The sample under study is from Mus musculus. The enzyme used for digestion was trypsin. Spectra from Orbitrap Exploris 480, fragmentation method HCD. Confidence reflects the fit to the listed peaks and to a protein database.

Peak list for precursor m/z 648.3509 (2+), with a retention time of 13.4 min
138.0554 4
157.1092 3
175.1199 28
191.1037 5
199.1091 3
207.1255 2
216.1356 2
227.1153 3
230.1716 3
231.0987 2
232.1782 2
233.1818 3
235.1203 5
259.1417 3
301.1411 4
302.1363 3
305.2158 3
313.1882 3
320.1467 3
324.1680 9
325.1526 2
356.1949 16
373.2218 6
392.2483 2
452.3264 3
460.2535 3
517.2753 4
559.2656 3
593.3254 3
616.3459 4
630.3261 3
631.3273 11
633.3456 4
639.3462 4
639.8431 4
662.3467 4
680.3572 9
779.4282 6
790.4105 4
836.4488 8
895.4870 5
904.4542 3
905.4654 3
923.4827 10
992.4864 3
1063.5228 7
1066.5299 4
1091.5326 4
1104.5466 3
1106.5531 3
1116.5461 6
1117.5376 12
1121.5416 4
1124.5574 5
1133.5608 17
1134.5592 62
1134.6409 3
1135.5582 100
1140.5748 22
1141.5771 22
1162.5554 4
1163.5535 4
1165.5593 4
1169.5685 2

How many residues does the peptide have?
The peptide has 10 residues.

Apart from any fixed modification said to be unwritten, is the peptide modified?
Yes, it bears a TMTpro tag on the N-terminus.

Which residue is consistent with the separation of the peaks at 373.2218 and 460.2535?
The step is 87.0317; serine (S) has residue mass 87.0320 and matches it.

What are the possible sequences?
(+304.21)-SNSSVGSPTR (confident, 99%)

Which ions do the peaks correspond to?
y1-H2O 157.1092, y1 175.1199, y5++ 259.1417, whole tag 305.2158, y3-NH3 356.1949, y3 373.2218, b1 392.2483, y4 460.2535, y5 517.2753, b3 593.3254, y6 616.3459, parent-H2O++ 639.3462, parent-NH3++ 639.8431, b4-H2O 662.3467, b4 680.3572, b5 779.4282, y8 790.4105, b6 836.4488, a7 895.4870, y9 904.4542, b7-H2O 905.4654, b7 923.4827, b9-NH3 1104.5466